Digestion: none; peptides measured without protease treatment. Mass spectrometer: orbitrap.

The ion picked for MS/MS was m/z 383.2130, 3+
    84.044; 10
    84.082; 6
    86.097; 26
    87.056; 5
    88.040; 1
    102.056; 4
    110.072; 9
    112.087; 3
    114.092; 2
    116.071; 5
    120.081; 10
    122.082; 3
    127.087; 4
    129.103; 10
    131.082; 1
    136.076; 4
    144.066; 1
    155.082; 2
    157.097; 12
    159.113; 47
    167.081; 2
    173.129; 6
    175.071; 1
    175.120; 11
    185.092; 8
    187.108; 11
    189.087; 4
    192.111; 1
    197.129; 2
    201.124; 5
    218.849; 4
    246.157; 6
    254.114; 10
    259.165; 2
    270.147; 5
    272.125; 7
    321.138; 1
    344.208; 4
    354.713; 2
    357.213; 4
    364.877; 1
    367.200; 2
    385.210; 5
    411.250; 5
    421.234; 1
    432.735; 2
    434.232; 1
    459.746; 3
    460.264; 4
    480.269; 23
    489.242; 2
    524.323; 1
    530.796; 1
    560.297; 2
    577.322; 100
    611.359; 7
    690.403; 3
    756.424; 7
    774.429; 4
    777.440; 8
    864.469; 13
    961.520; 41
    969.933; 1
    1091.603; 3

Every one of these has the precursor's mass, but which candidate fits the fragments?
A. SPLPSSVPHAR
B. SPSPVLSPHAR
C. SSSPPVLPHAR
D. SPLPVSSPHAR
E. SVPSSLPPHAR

E, i.e. SVPSSLPPHAR. Tally of matched b and y ions: 6 for A, 7 for B, 6 for C, 6 for D and 12 for E.

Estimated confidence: 0.99
Assignments: 175.120 -> y1 | 246.157 -> y2 | 192.111 -> y3(2+) | 480.269 -> y4 | 577.322 -> y5 | 690.403 -> y6 | 777.440 -> y7 | 864.469 -> y8 | 432.735 -> y8(2+) | 961.520 -> y9 | 530.796 -> y10(2+) | 187.108 -> b2 | 560.297 -> y5-17 | 159.113 -> a2 | 157.097 -> internal-PS-28 | 167.081 -> internal-PS-18 | 173.129 -> internal-SL-28 | 175.071 -> internal-SS | 185.092 -> internal-PS | 197.129 -> internal-VP | 201.124 -> internal-SL | 254.114 -> internal-PSS-18 | 272.125 -> internal-PSS | 385.210 -> internal-PSSL | 86.097 -> immonium L/I | 110.072 -> immonium H | 112.087 -> immonium R-17